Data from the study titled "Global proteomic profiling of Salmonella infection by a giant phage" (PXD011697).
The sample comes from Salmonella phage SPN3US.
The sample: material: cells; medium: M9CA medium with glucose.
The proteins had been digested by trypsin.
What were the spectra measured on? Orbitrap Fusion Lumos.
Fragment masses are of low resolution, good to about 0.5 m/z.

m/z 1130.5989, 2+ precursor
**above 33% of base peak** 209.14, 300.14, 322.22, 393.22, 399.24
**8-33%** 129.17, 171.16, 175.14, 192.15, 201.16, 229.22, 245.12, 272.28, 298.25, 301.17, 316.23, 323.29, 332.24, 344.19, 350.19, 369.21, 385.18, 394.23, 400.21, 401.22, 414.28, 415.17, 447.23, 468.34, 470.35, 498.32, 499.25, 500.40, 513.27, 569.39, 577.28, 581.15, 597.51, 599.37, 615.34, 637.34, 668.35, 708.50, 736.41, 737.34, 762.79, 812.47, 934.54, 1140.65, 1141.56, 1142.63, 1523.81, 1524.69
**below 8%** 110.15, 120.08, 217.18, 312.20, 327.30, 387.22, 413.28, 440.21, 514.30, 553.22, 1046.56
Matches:
1. AHLAPFVPGHSVVQ[+0.9840]IEGMLTR (0.55)
Neutral mass: 2259.183 Da
Fragment ions: {"imm H": 110.15, "imm F": 120.08, "y1": 175.14, "b2": 209.14, "b3": 322.22, "b4": 393.22, "b4 isotope": 394.23, "y5": 577.28, "b6": 637.34, "a7": 708.50, "b7": 736.41, "b7 isotope": 737.34, "y15^2": 812.47, "y17^2": 934.54, "y14": 1524.69}